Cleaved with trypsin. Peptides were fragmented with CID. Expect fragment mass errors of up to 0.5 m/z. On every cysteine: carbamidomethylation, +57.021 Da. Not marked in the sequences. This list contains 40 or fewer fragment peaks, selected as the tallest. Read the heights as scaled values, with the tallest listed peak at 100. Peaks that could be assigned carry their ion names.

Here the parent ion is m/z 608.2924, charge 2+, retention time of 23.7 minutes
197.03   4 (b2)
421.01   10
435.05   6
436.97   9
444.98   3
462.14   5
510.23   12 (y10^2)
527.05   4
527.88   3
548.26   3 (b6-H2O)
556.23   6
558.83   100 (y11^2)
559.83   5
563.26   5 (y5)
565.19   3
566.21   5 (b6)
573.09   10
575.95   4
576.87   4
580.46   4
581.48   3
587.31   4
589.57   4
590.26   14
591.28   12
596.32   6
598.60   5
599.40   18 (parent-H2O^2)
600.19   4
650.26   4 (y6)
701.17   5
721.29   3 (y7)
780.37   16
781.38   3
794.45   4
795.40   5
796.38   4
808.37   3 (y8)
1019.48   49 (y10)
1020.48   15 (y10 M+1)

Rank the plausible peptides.
- VPPNSASMGEAR - 99%